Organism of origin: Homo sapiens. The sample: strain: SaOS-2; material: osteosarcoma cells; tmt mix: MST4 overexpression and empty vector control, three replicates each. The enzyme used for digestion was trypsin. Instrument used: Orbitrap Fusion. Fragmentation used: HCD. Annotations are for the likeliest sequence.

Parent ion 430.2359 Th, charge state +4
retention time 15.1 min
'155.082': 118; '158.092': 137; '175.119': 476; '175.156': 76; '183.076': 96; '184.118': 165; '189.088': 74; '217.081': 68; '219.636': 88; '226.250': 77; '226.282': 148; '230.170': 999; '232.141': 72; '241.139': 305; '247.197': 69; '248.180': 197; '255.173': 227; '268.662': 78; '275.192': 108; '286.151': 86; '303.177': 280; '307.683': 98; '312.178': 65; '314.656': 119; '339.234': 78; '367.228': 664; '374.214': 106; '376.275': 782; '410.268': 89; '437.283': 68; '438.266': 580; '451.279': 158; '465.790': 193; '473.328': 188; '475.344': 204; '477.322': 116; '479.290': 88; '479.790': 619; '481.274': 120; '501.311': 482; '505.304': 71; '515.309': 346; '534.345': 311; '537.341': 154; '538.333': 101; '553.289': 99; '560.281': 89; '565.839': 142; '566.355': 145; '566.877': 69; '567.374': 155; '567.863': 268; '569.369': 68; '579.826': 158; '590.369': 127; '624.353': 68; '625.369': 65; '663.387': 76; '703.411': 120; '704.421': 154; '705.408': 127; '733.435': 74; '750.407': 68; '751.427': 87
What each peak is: 175.119: y1, 303.177: y3, 374.214: y4, 560.281: y6, 451.279: b5^2, 479.790: b6^2, 515.309: b7^2, 579.826: b8^2, 158.092: y1-NH3, 286.151: y3-NH3, 230.170: tag ion
Putative peptide: (+229.16)-K(+229.16)AEGGGAEEGAGAR (confidence 0.99)
Modifications: a TMT 6/10/11-plex tag on the N-terminus and a TMT 6/10/11-plex tag on K1
Calculated monoisotopic mass: 1716.9161 Da
Precursor mass error: -0.9 ppm
Share of listed intensity explained: 29%
Bond coverage: 7 of 13
Taxon: Homo sapiens
Precursor neutral mass: 1716.914 Da
Order not shown by the fragments: K1-G5, E9-G10, G12-A13